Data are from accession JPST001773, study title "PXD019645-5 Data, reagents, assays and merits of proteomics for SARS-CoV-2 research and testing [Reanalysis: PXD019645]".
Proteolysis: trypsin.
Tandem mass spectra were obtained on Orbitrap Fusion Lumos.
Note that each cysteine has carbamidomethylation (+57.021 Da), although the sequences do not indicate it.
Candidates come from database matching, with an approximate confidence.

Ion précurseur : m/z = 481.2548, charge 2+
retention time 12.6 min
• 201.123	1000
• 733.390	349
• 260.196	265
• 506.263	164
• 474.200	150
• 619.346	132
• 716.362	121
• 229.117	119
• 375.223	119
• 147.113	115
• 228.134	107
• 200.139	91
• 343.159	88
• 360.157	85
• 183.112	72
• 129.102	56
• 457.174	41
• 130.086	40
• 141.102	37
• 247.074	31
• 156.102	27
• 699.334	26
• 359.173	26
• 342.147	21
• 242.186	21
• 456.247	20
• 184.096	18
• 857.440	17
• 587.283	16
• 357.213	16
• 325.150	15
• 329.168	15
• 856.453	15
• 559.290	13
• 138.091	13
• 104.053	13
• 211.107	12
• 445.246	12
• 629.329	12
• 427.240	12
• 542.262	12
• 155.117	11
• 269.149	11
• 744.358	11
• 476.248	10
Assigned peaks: 147.113 [y1] | 260.196 [y2] | 375.223 [y3] | 506.263 [y4] | 619.346 [y5] | 733.390 [y6] | 229.117 [b2] | 343.159 [b3] | 456.247 [b4] | 587.283 [b5] | 129.102 [y1-H2O] | 130.086 [y1-NH3] | 242.186 [y2-H2O] | 357.213 [y3-H2O] | 716.362 [y6-NH3] | 211.107 [b2-H2O] | 325.150 [b3-H2O] | 201.123 [a2] | 559.290 [a5] | 200.139 [LN-CO internal] | 228.134 [LN internal] | 247.074 [MD internal] | 359.173 [NIM internal] | 360.157 [IMD internal] | 474.200 [NIMD internal] | 104.053 [M immonium]
Likeliest peptide: DLNIMDIK
Conf.: 55%
Not ruled out: DLNLMDIK [40%]
Mass alone cannot separate the I and L versions.
Precursor neutral mass: 960.495 Da